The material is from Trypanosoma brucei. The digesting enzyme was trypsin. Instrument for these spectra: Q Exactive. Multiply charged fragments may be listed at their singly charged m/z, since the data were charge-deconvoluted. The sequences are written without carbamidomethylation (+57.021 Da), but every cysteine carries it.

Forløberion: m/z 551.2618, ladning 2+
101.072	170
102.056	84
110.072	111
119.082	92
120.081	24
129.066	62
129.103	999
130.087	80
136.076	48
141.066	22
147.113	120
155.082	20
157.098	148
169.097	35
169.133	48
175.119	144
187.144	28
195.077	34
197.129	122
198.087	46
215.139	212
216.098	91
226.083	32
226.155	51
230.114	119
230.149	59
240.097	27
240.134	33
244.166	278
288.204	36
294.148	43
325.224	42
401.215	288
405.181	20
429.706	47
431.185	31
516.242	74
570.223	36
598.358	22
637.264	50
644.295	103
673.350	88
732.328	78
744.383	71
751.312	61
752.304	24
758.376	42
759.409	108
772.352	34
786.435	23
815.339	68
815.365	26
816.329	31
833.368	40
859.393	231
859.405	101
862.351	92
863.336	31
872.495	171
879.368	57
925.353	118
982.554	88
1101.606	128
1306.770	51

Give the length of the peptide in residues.
Residue count: 9.

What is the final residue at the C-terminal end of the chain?
R = arginine.

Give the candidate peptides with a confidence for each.
EISQQDPER (99%)

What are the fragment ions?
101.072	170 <imm(Q)>
102.056	84 <a(1)>
110.072	111 <none>
119.082	92 <none>
120.081	24 <none>
129.066	62 <none>
129.103	999 <none>
130.087	80 <none>
136.076	48 <none>
141.066	22 <none>
147.113	120 <none>
155.082	20 <none>
157.098	148 <none>
169.097	35 <none>
169.133	48 <none>
175.119	144 <y(1)>
187.144	28 <none>
195.077	34 <none>
197.129	122 <none>
198.087	46 <none>
215.139	212 <a(2)>
216.098	91 <none>
226.083	32 <none>
226.155	51 <none>
230.114	119 <none>
230.149	59 <none>
240.097	27 <none>
240.134	33 <none>
244.166	278 <none>
288.204	36 <none>
294.148	43 <none>
325.224	42 <none>
401.215	288 <y(3)>
405.181	20 <none>
429.706	47 <none>
431.185	31 <none>
516.242	74 <y(4)>
570.223	36 <none>
598.358	22 <none>
637.264	50 <none>
644.295	103 <y(5)>
673.350	88 <none>
732.328	78 <none>
744.383	71 <none>
751.312	61 <none>
752.304	24 <none>
758.376	42 <none>
759.409	108 <none>
772.352	34 <y(6)>
786.435	23 <none>
815.339	68 <none>
815.365	26 <none>
816.329	31 <none>
833.368	40 <none>
859.393	231 <y(7)>
859.405	101 <none>
862.351	92 <none>
863.336	31 <none>
872.495	171 <none>
879.368	57 <none>
925.353	118 <none>
982.554	88 <none>
1101.606	128 <none>
1306.770	51 <none>